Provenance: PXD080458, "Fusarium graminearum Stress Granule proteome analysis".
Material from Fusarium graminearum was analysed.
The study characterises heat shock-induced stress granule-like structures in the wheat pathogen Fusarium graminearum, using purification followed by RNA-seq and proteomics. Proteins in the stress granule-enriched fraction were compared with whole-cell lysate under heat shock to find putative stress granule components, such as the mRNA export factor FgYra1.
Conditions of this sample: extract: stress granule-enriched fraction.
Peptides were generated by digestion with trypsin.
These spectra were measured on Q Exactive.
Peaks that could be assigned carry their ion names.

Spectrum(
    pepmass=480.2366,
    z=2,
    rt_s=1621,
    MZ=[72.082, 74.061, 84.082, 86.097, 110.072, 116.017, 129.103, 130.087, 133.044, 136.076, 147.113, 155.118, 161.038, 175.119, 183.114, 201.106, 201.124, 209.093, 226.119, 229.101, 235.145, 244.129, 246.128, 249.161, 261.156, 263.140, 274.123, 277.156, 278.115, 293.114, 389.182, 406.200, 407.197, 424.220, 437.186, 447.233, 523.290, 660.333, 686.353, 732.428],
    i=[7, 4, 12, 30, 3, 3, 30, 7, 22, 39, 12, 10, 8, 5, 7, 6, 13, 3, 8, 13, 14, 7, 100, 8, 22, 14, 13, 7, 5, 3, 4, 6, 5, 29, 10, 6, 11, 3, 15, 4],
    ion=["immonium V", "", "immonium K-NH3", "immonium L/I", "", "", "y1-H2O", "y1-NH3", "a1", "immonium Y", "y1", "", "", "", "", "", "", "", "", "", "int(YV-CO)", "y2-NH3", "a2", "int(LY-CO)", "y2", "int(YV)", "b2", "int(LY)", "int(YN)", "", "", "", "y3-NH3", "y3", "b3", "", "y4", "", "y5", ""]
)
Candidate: C(cam)LYVYNK - 0.99
Elemental formula: C44H66N10O12S
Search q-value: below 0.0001
Source protein: Uncharacterized protein (FUG_LOCUS89403, A0A2H3HL50)
Precursor neutral mass: 958.459 Da
Residues whose order the peaks leave open: C1-L2